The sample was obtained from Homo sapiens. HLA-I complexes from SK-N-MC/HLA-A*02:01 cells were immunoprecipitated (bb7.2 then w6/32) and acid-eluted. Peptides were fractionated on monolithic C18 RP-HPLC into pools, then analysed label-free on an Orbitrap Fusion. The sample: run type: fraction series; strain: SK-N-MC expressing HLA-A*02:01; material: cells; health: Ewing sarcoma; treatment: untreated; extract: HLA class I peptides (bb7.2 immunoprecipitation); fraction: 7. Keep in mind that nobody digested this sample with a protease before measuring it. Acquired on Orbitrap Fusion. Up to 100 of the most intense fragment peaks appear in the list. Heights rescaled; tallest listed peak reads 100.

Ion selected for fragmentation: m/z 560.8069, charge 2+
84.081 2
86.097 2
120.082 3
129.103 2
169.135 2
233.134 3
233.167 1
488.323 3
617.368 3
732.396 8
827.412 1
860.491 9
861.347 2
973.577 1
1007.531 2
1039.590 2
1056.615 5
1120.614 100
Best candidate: M[Oxidation]LKDEVRTL (99%)
Modifications: oxidation on M1; Error: +3.1 ppm; Share of listed intensity explained: 86%; Bond coverage: 5 of 8; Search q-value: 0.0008; Precursor neutral mass: 1119.599 Da; Stretches of unproven order: V6-L9
Identified fragments: immonium K-NH3 (84.08); immonium L/I (86.10); a2+ (233.13); y4+ (488.32); y5+ (617.37); y6+ (732.40); y7+ (860.49); y8+ (973.58); precursor+ (1120.61)